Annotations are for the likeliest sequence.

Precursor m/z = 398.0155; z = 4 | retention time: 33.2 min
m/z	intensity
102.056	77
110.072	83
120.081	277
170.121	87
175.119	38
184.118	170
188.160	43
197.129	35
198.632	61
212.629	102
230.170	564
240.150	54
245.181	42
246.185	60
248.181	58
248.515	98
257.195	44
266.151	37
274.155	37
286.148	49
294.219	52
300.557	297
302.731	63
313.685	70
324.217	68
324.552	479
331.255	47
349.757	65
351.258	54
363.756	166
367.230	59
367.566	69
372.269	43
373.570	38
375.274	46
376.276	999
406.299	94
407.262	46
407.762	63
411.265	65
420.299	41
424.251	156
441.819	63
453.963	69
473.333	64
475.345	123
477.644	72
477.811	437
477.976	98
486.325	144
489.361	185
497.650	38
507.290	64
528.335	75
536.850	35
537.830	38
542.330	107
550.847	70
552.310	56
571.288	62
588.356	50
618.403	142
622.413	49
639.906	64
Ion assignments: {"y1 +K(+229.16)": 376.276, "y2 +L": 489.361, "y2++": 245.181, "y3 +E": 618.403, "b1++ +(+229.16)-K(+229.16)": 294.219, "b2++ +R": 372.269, "b2+++": 248.515, "b4++ +LD": 486.325, "b4+++": 324.552, "b5++ +E": 550.847, "b5+++": 367.566, "b2-NH3++": 363.756, "b3-NH3++": 420.299, "b4-NH3++": 477.811, "b5-NH3++": 542.330, "Imm-E": 102.056, "whole tag": 230.170}
First choice: (+229.16)-K(+229.16)RLDELK(+229.16)
Confidence: fairly high
Calculated monoisotopic mass: 1588.0281 Da; Precursor mass error: +3.0 ppm; Share of listed intensity explained: 52%; Precursor neutral mass: 1588.033 Da

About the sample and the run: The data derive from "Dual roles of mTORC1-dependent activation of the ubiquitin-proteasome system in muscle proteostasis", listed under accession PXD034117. Material from Mus musculus was analysed. Recorded for this sample: material: skeletal muscle. The proteins were cleaved with trypsin. Instrument | Q Exactive HF.